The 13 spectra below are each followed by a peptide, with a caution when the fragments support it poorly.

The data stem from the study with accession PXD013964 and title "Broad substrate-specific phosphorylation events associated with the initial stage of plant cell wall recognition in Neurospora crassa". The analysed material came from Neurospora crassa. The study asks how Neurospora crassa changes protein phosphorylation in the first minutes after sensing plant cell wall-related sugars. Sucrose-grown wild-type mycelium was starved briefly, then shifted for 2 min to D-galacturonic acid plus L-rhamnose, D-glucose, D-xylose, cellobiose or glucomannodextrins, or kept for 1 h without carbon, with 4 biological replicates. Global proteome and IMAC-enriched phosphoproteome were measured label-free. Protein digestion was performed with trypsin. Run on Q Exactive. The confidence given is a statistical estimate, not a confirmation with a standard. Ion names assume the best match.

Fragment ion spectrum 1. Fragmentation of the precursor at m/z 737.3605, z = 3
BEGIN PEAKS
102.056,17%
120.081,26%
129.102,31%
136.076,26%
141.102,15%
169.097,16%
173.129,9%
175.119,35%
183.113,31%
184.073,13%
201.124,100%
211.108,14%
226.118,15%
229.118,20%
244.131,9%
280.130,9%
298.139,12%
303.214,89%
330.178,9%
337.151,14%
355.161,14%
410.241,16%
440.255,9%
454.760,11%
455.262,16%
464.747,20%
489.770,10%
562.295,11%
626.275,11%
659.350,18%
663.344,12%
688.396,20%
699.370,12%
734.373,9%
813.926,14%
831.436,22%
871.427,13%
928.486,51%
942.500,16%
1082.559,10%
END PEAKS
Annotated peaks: 175.119 -> y1, 303.214 -> y2, 562.295 -> y5, 663.344 -> y6, 734.373 -> y7, 831.436 -> y8, 928.486 -> y9, 464.747 -> y9 2+, 229.118 -> b2, 1082.559 -> y11-H3PO4, 813.926 -> y16-H3PO4 2+, 942.500 -> y19-H3PO4 2+, 211.108 -> b2-H2O, 298.139 -> b3-H2O, 355.161 -> b4-H2O, 102.056 -> a1, 201.124 -> a2, 141.102 -> PA-CO internal, 169.097 -> PA internal, 244.131 -> DK internal
Peptide: EVSGISLDKTAT[+79.9663]PPATSGDKR (confidence 0.85); alternatively EVSGIS[+79.9663]LDKTATPPATSGDKR (confidence 0.05); alternatively EVSGISLDKT[+79.9663]ATPPATSGDKR (confidence 0.05)
The peaks do not settle the modification site.

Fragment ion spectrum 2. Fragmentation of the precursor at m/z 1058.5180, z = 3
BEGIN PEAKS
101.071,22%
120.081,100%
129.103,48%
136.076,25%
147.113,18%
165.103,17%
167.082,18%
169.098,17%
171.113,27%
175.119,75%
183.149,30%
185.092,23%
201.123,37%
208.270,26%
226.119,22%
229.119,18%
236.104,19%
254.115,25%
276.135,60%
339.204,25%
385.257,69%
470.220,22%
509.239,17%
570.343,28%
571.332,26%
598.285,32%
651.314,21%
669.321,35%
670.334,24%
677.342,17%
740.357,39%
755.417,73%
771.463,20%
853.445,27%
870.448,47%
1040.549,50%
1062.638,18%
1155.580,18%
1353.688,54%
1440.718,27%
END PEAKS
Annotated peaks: 175.119 -> y1, 385.257 -> y3, 570.343 -> y5, 755.417 -> y7, 870.448 -> y8, 1040.549 -> y10, 1155.580 -> y11, 1353.688 -> y13, 677.342 -> y13 2+, 1440.718 -> y14, 201.123 -> b2, 470.220 -> b5-H3PO4, 598.285 -> b7-H3PO4, 669.321 -> b8-H3PO4, 740.357 -> b9-H3PO4, 853.445 -> b10-H3PO4, 167.082 -> PS-H2O internal, 171.113 -> LG internal, 185.092 -> PS internal, 226.119 -> QP internal, 229.119 -> LD internal, 339.204 -> QPL internal, 101.071 -> Imm-Q
Peptide: SLS[+79.9663]EAGAAALGLDPSSLLSPTDGIDGQGQPLR (confidence 0.50); alternatively S[+79.9663]LSEAGAAALGLDPSSLLSPTDGIDGQGQPLR (confidence 0.30)
The peaks do not settle the modification site.

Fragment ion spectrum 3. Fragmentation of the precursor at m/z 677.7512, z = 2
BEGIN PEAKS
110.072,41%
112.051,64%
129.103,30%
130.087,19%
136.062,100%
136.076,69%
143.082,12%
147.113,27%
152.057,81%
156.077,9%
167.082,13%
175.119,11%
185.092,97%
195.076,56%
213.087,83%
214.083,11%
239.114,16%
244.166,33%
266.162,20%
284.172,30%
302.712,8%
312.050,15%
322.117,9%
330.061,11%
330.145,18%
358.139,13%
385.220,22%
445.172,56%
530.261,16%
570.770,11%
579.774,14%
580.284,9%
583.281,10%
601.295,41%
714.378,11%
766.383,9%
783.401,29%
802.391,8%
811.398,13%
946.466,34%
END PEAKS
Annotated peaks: 147.113 -> y1, 284.172 -> y2, 385.220 -> y3, 601.295 -> y5, 714.378 -> y6, 129.103 -> y1-H2O, 130.087 -> y1-NH3, 266.162 -> y2-H2O, 583.281 -> y5-H2O, 783.401 -> y7-H3PO4, 946.466 -> y8-H3PO4, 213.087 -> b2-H3PO4, 110.072 -> Imm-H, 136.076 -> Imm-Y
Peptide: [+42.0106]-S[+79.9663]TYS[+79.9663]LSETHK (confidence 0.60); alternatively [+42.0106]-ST[+79.9663]YS[+79.9663]LSETHK (confidence 0.35)
The peaks do not settle the modification site.

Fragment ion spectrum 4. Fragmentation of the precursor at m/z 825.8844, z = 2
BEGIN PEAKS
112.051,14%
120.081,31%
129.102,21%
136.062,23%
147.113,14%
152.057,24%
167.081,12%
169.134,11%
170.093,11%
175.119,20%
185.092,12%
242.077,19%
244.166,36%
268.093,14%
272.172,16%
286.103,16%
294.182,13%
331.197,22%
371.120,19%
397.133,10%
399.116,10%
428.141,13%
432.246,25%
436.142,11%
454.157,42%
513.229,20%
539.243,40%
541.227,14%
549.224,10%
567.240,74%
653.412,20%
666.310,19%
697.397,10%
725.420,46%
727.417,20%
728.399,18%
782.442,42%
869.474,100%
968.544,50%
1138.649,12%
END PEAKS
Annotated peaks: 147.113 -> y1, 244.166 -> y2, 331.197 -> y3, 432.246 -> y4, 725.420 -> y7, 782.442 -> y8, 869.474 -> y9, 968.544 -> y10, 1138.649 -> y12, 129.102 -> y1-H2O, 286.103 -> b3-H3PO4, 294.182 -> PPV internal
Peptide: TS[+79.9663]DEGLVSGPPVTSPK (confidence 0.75); alternatively T[+79.9663]SDEGLVSGPPVTSPK (confidence 0.25)
The peaks do not settle the modification site.

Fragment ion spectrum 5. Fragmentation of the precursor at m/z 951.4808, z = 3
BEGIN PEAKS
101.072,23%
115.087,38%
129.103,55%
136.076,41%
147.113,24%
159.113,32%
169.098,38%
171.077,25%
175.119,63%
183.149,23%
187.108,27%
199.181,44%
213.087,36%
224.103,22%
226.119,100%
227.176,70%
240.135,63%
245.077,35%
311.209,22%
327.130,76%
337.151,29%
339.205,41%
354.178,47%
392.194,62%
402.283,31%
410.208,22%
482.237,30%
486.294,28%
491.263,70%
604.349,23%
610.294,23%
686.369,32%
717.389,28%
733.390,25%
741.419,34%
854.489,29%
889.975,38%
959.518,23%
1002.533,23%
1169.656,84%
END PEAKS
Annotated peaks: 175.119 -> y1, 402.283 -> y3, 717.389 -> y6, 959.518 -> y8, 1169.656 -> y10, 889.975 -> y15 2+, 1002.533 -> y17 2+, 171.077 -> b2-H3PO4, 410.208 -> b5-H3PO4, 240.135 -> PAA internal, 339.205 -> QPI internal, 354.178 -> QPQ internal, 482.237 -> QPQQ internal, 610.294 -> PQQQQ internal, 101.072 -> Imm-Q
Peptide: S[+79.9663]TPAAVIEPQPQQQQPIELAEDVKR (confidence 0.45); alternatively ST[+79.9663]PAAVIEPQPQQQQPIELAEDVKR (confidence 0.45)
The peaks do not settle the modification site.

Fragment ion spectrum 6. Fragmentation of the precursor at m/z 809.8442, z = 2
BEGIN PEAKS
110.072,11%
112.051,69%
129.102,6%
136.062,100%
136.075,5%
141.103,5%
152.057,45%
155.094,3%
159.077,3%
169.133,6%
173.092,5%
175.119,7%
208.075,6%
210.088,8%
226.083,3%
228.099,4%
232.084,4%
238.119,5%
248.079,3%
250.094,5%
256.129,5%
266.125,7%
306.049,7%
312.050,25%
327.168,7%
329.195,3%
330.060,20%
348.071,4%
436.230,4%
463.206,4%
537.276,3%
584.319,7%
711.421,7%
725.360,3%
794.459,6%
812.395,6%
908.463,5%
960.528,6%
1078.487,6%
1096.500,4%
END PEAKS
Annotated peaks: 175.119 -> y1, 329.195 -> y3, 584.319 -> y6, 794.459 -> y8, 266.125 -> b2, 960.528 -> y10-H3PO4, 463.206 -> b4-H3PO4, 110.072 -> Imm-H
Peptide: HQQS[+79.9663]PS[+79.9663]PLPSAGPR (confidence 0.90)

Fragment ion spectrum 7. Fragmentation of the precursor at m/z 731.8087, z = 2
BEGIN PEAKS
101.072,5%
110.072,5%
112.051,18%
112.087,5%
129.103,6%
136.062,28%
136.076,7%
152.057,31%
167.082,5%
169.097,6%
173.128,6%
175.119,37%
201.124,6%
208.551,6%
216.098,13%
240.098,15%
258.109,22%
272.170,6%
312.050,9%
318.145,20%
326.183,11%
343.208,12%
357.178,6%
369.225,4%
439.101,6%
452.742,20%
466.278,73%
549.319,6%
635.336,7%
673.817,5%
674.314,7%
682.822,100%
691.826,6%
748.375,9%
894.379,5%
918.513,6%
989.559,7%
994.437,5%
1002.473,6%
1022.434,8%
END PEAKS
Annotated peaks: 175.119 -> y1, 343.208 -> y3, 748.375 -> y6, 452.742 -> y7 2+, 326.183 -> y3-NH3, 1002.473 -> y8-NH3, 894.379 -> b7-H3PO4, 1022.434 -> b8-H3PO4, 682.822 -> prec-H3PO4 2+, 101.072 -> Imm-Q, 112.087 -> Imm-R-NH3, 136.076 -> Imm-Y
Peptide: [+42.0106]-AS[+79.9663]YDRYNQPAR (confidence 0.98)

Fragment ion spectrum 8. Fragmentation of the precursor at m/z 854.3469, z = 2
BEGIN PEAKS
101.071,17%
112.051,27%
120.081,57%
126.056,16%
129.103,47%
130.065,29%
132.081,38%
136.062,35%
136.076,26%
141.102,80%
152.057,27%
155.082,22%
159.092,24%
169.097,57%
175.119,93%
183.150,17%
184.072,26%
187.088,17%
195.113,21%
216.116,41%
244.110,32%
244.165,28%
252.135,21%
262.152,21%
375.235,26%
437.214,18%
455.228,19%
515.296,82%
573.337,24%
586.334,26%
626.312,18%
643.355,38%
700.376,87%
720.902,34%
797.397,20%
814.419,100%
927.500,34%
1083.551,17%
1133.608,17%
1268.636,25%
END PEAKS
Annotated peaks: 175.119 -> y1, 375.235 -> y3, 244.110 -> b2, 515.296 -> y5-H3PO4, 586.334 -> y6-H3PO4, 643.355 -> y7-H3PO4, 700.376 -> y8-H3PO4, 814.419 -> y9-H3PO4, 927.500 -> y10-H3PO4, 216.116 -> a2, 159.092 -> Imm-W
Peptide: GWGGAS[+79.9663]SLNGGAAS[+79.9663]SLR (confidence 0.60); alternatively GWGGASS[+79.9663]LNGGAAS[+79.9663]SLR (confidence 0.30)
The peaks do not settle the modification site.

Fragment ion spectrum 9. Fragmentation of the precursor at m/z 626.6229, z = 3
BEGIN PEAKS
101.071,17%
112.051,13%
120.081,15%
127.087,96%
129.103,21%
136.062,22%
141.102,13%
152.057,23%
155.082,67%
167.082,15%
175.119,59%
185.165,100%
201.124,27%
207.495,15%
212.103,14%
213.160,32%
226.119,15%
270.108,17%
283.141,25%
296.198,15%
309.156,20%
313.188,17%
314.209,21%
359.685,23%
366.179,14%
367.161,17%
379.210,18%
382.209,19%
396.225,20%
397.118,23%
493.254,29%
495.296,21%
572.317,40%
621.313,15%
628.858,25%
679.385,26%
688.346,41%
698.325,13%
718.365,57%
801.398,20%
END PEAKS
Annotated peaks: 175.119 -> y1, 379.210 -> y3, 493.254 -> y4, 621.313 -> y5, 718.365 -> y6, 359.685 -> y6 2+, 213.160 -> b2, 801.398 -> y7-H3PO4, 185.165 -> a2, 270.108 -> PGD internal, 309.156 -> GPPG internal, 367.161 -> PPGD internal, 101.071 -> Imm-Q, 120.081 -> Imm-F
Peptide: LVGPPGDAGNTT[+79.9663]PQNGFR (confidence 0.85); alternatively LVGPPGDAGNT[+79.9663]TPQNGFR (confidence 0.05)
The peaks do not settle the modification site.

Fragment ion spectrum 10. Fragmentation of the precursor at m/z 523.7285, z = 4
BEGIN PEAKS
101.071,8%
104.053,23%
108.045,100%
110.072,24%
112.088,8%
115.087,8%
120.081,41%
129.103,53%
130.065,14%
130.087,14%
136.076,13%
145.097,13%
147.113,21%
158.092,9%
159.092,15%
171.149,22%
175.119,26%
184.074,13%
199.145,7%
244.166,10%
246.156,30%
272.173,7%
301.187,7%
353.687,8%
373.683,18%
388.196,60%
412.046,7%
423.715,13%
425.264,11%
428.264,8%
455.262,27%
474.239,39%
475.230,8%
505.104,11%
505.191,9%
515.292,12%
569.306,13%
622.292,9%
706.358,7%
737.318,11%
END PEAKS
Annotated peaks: 175.119 -> y1, 246.156 -> y2, 475.230 -> y4, 622.292 -> y5, 737.318 -> y6, 158.092 -> y1-NH3, 706.358 -> b8-H2O, 104.053 -> Imm-M, 110.072 -> Imm-H, 112.088 -> Imm-R-NH3, 120.081 -> Imm-F
Peptide: MGAGPGPRPHS[+79.9663]MVDFNDAR (confidence 0.90)

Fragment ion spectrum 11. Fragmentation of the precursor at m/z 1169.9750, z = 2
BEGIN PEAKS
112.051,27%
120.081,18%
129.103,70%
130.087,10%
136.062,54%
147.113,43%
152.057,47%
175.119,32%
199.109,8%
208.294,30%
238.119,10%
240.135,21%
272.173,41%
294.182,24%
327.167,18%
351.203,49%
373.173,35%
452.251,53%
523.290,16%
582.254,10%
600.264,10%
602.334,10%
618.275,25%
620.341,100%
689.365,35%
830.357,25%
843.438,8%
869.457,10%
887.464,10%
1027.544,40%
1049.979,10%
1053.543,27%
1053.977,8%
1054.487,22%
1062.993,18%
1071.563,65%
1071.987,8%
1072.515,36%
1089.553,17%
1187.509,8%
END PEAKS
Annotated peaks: 147.113 -> y1, 294.182 -> y2, 351.203 -> y3, 452.251 -> y4, 523.290 -> y5, 620.341 -> y6, 373.173 -> b3, 618.275 -> b6, 830.357 -> b8, 1187.509 -> b11, 129.103 -> y1-H2O, 130.087 -> y1-NH3, 602.334 -> y6-H2O, 689.365 -> y7-H3PO4, 887.464 -> y9-H3PO4, 240.135 -> b2-H2O, 600.264 -> b6-H2O, 199.109 -> PT internal, 327.167 -> PATG internal, 120.081 -> Imm-F
Peptide: KEDGTSPDELDS[+79.9663]PTS[+79.9663]PATGFK (confidence 0.95)

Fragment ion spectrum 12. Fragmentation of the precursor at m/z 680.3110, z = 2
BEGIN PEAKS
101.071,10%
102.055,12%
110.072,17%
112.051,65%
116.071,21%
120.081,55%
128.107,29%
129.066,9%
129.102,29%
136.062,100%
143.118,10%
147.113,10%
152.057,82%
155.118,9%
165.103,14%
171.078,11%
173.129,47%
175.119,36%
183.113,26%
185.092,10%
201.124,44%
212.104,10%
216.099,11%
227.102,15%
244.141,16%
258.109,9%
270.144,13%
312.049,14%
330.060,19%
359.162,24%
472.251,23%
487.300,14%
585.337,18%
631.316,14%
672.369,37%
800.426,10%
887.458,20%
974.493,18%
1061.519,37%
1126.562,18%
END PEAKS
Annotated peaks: 175.119 -> y1, 201.124 -> b2, 244.141 -> y2-H3PO4, 359.162 -> y3-H3PO4, 472.251 -> y4-H3PO4, 585.337 -> y5-H3PO4, 672.369 -> y6-H3PO4, 800.426 -> y7-H3PO4, 887.458 -> y8-H3PO4, 974.493 -> y9-H3PO4, 1061.519 -> y10-H3PO4, 183.113 -> b2-H2O, 270.144 -> b3-H2O, 173.129 -> a2, 631.316 -> prec-H3PO4 2+, 101.071 -> Imm-Q
Peptide: VTSSSQSLIDS[+79.9663]R (confidence 0.99)

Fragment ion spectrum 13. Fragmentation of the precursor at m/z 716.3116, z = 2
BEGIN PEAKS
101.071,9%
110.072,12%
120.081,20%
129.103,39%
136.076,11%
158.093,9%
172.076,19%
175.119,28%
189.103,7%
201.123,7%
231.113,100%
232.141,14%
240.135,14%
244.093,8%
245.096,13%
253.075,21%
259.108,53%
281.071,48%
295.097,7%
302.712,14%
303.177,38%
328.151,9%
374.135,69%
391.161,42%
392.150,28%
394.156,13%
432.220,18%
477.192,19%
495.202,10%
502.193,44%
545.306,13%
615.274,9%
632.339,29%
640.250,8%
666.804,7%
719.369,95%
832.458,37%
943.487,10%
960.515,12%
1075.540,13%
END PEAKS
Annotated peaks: 175.119 -> y1, 232.141 -> y2, 303.177 -> y3, 432.220 -> y4, 545.306 -> y5, 632.339 -> y6, 719.369 -> y7, 832.458 -> y8, 960.515 -> y9, 1075.540 -> y10, 158.093 -> y1-NH3, 943.487 -> y9-NH3, 259.108 -> b2-H3PO4, 374.135 -> b3-H3PO4, 502.193 -> b4-H3PO4, 615.274 -> b5-H3PO4, 201.123 -> LS internal, 244.093 -> DQ internal, 391.161 -> FDQ internal, 101.071 -> Imm-Q, 120.081 -> Imm-F
Peptide: [+42.0106]-S[+79.9663]FDQLSSLEAGR (confidence 0.99)